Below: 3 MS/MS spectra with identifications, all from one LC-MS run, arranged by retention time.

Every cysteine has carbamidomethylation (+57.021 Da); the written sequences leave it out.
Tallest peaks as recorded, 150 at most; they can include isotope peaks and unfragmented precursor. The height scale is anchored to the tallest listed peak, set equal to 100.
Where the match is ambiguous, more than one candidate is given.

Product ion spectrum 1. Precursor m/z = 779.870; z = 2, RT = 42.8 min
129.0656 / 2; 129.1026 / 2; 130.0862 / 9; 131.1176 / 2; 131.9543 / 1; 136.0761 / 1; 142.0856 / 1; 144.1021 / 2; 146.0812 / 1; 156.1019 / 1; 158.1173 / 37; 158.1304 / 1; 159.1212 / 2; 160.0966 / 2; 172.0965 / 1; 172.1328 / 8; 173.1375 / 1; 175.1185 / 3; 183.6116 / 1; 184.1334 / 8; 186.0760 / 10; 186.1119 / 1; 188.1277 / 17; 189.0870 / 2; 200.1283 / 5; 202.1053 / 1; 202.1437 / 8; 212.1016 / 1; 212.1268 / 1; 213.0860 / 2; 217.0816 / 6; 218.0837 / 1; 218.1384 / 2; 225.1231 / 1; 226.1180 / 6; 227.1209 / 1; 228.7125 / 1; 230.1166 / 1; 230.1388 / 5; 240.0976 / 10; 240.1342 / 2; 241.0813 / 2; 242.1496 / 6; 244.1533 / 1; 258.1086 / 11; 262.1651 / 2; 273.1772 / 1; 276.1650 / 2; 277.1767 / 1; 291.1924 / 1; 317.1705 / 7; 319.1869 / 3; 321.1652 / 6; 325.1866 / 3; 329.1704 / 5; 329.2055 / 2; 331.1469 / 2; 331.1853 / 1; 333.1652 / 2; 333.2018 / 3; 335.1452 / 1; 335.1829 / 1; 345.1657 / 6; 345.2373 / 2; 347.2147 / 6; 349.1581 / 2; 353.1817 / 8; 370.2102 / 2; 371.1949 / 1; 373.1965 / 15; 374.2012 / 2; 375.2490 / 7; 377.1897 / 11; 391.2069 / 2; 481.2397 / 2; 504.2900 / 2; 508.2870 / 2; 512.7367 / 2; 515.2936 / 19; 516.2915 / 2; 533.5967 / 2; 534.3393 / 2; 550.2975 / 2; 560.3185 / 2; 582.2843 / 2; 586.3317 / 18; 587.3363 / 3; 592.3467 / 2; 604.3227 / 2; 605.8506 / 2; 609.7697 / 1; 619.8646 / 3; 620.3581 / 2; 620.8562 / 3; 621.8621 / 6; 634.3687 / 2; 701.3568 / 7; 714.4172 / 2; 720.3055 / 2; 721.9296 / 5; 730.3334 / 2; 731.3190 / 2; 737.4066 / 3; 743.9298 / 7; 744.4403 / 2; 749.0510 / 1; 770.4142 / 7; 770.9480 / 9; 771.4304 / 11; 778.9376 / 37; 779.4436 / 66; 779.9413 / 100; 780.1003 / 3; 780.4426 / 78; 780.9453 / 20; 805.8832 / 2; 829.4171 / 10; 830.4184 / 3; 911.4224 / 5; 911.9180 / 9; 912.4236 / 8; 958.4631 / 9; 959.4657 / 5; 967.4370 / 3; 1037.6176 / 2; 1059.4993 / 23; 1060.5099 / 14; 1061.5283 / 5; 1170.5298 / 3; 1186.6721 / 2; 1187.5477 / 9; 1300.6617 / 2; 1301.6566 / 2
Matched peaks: 175.1185 (y1+ +R), 276.1650 (y2+ +T), 515.2936 (y5+ +PAA), 586.3317 (y6+ +A), 701.3568 (y7+ +D), 829.4171 (y8+ +Q), 958.4631 (y9+ +E), 1059.4993 (y10+ +T), 1187.5477 (y11+ +Q), 1300.6617 (y12+ +L), 258.1086 (b2+ +EQ), 371.1949 (b3+ +L), 1170.5298 (y11-NH3+), 240.0976 (b2-H2O+), 241.0813 (b2-NH3+), 353.1817 (b3-H2O+), 481.2397 (b4-H2O+), 582.2843 (b5-H2O+), 230.1166 (a2+), 240.1342 (int. APA), 370.2102 (int. QLQ), 587.3363 (y6+ iso1), 830.4184 (y8+ iso1), 959.4657 (y9+ iso1), 1060.5099 (y10+ iso1), 1301.6566 (y12+ iso1)
Top candidate: EQLQTEQDAPAATR as its M+1 isotope
How sure: 90%
Calculated monoisotopic mass: 1556.7431 Da; Matched intensity: 20%; Protein's organism: Homo sapiens; Observed mass: 1557.725 Da (M+1 peak)

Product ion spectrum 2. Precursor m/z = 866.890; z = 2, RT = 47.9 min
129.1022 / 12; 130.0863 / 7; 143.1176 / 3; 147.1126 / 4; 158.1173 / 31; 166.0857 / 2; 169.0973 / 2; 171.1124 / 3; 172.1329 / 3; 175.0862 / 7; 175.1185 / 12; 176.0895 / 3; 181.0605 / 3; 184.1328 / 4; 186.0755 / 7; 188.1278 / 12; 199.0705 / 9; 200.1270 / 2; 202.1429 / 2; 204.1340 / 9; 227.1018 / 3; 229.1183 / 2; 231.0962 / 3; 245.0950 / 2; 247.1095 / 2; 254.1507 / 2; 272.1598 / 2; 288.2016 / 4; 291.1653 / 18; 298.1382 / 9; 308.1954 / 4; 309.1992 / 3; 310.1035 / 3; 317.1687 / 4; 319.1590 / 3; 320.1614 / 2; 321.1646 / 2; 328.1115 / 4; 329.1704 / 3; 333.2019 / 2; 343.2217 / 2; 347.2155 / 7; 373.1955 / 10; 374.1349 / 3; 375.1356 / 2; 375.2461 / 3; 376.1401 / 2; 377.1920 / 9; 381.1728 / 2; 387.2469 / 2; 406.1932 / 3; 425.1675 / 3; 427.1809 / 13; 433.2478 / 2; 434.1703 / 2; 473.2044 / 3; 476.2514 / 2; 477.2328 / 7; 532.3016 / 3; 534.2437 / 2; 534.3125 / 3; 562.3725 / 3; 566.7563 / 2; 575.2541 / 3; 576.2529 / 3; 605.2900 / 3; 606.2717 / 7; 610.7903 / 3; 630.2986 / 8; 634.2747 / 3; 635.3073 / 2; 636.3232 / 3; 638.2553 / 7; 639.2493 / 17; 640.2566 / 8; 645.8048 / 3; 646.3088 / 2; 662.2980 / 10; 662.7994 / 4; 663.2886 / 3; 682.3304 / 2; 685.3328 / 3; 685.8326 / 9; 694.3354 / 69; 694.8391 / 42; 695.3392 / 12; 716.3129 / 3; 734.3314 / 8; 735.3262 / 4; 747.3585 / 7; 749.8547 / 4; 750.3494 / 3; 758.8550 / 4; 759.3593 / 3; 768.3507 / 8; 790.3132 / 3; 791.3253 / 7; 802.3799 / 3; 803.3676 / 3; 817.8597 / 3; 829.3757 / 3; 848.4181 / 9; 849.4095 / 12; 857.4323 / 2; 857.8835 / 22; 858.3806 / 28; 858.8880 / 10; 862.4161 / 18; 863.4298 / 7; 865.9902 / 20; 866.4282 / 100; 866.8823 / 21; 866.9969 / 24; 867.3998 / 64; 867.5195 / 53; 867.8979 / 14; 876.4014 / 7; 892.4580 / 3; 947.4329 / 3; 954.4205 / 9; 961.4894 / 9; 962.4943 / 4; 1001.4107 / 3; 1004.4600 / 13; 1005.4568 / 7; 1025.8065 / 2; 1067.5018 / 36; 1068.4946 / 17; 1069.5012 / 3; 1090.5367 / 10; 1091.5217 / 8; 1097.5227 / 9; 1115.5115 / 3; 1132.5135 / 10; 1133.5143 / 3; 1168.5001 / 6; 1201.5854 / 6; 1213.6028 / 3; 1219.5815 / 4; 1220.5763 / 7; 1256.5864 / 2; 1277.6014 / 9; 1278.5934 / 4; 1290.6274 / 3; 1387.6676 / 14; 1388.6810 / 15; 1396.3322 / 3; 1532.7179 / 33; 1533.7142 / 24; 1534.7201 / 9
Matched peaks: 147.1126 (y1+ +K), 204.1340 (y2+ +G), 291.1653 (y3+ +S), 406.1932 (y4+ +D), 477.2328 (y5+ +A), 606.2717 (y6+ +E), 734.3314 (y7+ +Q), 862.4161 (y8+ +K), 961.4894 (y9+ +V), 1090.5367 (y10+ +E), 1219.5815 (y11+ +E), 1290.6274 (y12+ +A), 645.8048 (y12++), 1387.6676 (y13+ +P), 694.3354 (y13++), 758.8550 (y14++ +E), 802.3799 (y15++ +S), 129.1022 (y1-H2O+), 130.0863 (y1-NH3+), 716.3129 (y7-H2O+), 1201.5854 (y11-H2O+), 685.3328 (y13-H2O++), 685.8326 (y13-NH3++), 749.8547 (y14-H2O++), 199.0705 (b2-H2O+), 328.1115 (b3-H2O+), 425.1675 (b4-H2O+), 857.8835 (p-H2O++), 858.3806 (p-NH3++), 298.1382 (int. EPA), 427.1809 (int. EPAE), 646.3088 (y12++ iso1), 694.8391 (y13++ iso1), 695.3392 (y13++ iso2), 750.3494 (y14-H2O++ iso1), 759.3593 (y14++ iso1), 858.8880 (p-NH3++ iso1), 962.4943 (y9+ iso1), 1388.6810 (y13+ iso1)
Top candidate: ESEPAEEVKQEADSGK
How sure: 99%
Calculated monoisotopic mass: 1731.7799 Da; Matched intensity: 32%; Protein's organism: Homo sapiens; Observed mass: 1731.765 Da

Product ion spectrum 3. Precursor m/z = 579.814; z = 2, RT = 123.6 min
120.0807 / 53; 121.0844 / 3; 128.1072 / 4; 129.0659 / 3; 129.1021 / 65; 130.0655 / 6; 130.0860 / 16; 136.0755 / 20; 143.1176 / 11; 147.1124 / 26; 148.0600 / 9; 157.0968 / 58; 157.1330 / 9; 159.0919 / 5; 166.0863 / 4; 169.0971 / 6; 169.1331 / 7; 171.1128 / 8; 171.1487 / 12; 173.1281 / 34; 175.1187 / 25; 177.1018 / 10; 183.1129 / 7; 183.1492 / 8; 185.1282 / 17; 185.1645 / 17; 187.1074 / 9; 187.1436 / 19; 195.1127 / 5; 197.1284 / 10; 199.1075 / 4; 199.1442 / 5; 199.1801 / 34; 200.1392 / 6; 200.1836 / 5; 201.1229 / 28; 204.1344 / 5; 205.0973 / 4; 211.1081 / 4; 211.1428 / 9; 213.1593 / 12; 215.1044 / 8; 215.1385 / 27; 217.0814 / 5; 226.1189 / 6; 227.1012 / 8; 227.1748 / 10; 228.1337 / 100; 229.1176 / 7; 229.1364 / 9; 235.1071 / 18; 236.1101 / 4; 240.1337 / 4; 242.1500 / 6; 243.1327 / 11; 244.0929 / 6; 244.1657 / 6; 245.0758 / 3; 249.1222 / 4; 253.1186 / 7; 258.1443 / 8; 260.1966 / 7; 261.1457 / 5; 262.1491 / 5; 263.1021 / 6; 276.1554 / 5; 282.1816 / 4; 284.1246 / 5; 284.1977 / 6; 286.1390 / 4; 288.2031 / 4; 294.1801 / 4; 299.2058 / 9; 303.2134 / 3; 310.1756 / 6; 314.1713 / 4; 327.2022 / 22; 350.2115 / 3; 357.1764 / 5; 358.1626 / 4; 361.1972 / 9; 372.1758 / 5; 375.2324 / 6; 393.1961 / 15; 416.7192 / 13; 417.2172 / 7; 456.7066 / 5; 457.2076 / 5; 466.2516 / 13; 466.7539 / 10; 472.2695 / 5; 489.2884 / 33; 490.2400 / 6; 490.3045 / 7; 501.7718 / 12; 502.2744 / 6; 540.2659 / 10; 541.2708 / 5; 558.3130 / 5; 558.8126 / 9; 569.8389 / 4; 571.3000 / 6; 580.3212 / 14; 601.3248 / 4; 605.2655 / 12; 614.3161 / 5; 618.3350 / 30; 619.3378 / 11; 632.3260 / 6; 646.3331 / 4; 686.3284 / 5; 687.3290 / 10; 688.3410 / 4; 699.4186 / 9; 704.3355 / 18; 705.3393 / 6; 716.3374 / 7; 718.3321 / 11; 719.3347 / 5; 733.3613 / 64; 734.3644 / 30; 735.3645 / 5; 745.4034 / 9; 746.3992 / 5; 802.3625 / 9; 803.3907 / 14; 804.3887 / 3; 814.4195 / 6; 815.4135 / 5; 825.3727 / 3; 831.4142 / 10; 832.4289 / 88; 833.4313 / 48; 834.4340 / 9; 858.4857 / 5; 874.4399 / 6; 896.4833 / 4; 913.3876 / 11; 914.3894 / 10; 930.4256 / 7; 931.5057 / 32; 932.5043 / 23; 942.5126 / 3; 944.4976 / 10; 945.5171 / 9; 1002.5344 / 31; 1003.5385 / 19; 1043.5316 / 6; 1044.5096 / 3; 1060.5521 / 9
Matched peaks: 147.1124 (y1+ +K), 303.2134 (y2+ +R), 489.2884 (y3+ +W), 618.3350 (y4+ +E), 733.3613 (y5+ +D), 832.4289 (y6+ +V), 416.7192 (y6++), 931.5057 (y7+ +V), 466.2516 (y7++), 1002.5344 (y8+ +A), 501.7718 (y8++), 157.0968 (b1+ +(+43.01)-L), 228.1337 (b2+ +A), 327.2022 (b3+ +V), 130.0860 (y1-NH3+), 472.2695 (y3-NH3+), 716.3374 (y5-NH3+), 814.4195 (y6-H2O+), 129.1021 (a1+), 200.1392 (a2+), 299.2058 (a3+), 571.3000 (p-NH3++), 143.1176 (int. AV-CO), 171.1128 (int. AV), 171.1487 (int. VV-CO), 187.1074 (int. VD-CO), 199.1442 (int. VV), 215.1044 (int. VD), 217.0814 (int. DE-CO), 245.0758 (int. DE), 314.1713 (int. VVD), 159.0919 (immonium W), 229.1364 (b2+ iso1), 417.2172 (y6++ iso1), 466.7539 (y7++ iso1), 502.2744 (y8++ iso1), 619.3378 (y4+ iso1), 734.3644 (y5+ iso1), 735.3645 (y5+ iso2), 833.4313 (y6+ iso1), 834.4340 (y6+ iso2), 932.5043 (y7+ iso1), 1003.5385 (y8+ iso1)
Top candidate: (+43.01)-LAVVDEWRK
How sure: 99%
Calculated monoisotopic mass: 1157.6193 Da; Matched intensity: 49%; Protein's organism: Homo sapiens; Observed mass: 1157.613 Da

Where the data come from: The sample comes from Homo sapiens. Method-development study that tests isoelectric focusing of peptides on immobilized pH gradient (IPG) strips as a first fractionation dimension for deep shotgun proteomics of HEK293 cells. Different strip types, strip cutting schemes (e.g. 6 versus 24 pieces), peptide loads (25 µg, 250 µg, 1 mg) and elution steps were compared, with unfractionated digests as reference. Experimental condition: run type: fraction series; strain: HEK293; material: cells; dose: 250 µg peptide; fraction: 02. Digestion enzyme: trypsin. Fragmentation method: HCD.